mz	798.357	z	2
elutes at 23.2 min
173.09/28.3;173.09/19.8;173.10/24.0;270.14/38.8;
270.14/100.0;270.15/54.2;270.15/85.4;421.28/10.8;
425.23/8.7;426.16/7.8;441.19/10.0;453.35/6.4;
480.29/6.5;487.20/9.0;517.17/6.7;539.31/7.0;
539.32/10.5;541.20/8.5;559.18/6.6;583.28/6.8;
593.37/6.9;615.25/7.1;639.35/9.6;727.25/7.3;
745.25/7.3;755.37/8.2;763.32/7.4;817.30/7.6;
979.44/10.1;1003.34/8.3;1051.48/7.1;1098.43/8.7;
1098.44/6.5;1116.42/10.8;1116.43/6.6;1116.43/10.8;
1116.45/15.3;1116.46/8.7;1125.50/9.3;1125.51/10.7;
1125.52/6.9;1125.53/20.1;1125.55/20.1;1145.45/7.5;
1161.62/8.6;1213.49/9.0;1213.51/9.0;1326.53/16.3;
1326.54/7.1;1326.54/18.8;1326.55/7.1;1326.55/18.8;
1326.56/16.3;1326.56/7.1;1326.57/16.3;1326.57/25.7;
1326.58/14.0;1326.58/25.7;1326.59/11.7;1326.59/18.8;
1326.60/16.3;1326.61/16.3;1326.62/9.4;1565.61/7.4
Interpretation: GEEGEAGDEELPLPPG - good
PTMs: none; Molecular formula: C67H102N16O29; Calculated monoisotopic mass: 1594.6999 Da; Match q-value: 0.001; Protein: Phosphatidylinositol 4-kinase type 2-beta (PI4K2B, Q8TCG2); Location: 54-69; Stretches of unproven order: G1-D8, P15-G16
Fragment annotation:
173.09/28.3 = n/a;173.09/19.8 = y2;173.10/24.0 = n/a;270.14/38.8 = n/a;
270.14/100.0 = y3;270.15/54.2 = n/a;270.15/85.4 = n/a;421.28/10.8 = LPLP internal;
425.23/8.7 = n/a;426.16/7.8 = n/a;441.19/10.0 = n/a;453.35/6.4 = n/a;
480.29/6.5 = y5;487.20/9.0 = DEEL internal;517.17/6.7 = n/a;539.31/7.0 = n/a;
539.32/10.5 = n/a;541.20/8.5 = n/a;559.18/6.6 = n/a;583.28/6.8 = n/a;
593.37/6.9 = y6;615.25/7.1 = n/a;639.35/9.6 = n/a;727.25/7.3 = b8-H2O;
745.25/7.3 = b8;755.37/8.2 = n/a;763.32/7.4 = n/a;817.30/7.6 = n/a;
979.44/10.1 = n/a;1003.34/8.3 = b10;1051.48/7.1 = n/a;1098.43/8.7 = b11-H2O;
1098.44/6.5 = n/a;1116.42/10.8 = n/a;1116.43/6.6 = n/a;1116.43/10.8 = b11;
1116.45/15.3 = n/a;1116.46/8.7 = n/a;1125.50/9.3 = n/a;1125.51/10.7 = n/a;
1125.52/6.9 = n/a;1125.53/20.1 = n/a;1125.55/20.1 = n/a;1145.45/7.5 = n/a;
1161.62/8.6 = n/a;1213.49/9.0 = b12;1213.51/9.0 = n/a;1326.53/16.3 = n/a;
1326.54/7.1 = n/a;1326.54/18.8 = n/a;1326.55/7.1 = n/a;1326.55/18.8 = n/a;
1326.56/16.3 = n/a;1326.56/7.1 = n/a;1326.57/16.3 = n/a;1326.57/25.7 = b13;
1326.58/14.0 = n/a;1326.58/25.7 = n/a;1326.59/11.7 = n/a;1326.59/18.8 = n/a;
1326.60/16.3 = n/a;1326.61/16.3 = n/a;1326.62/9.4 = n/a;1565.61/7.4 = n/a

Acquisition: The sample was obtained from Homo sapiens. Recorded for this sample: run type: fraction series; strain: IHW09023; material: HLA-homozygous B lymphoblastoid cells; medium: RPMI with 15% fetal bovine serum and sodium pyruvate; extract: HLA-DQ-bound peptides (SPVL3 antibody affinity eluate); fraction: RP-HPLC fraction 21. No digest: the peptides were measured without adding a protease. The data come from TripleTOF 5600.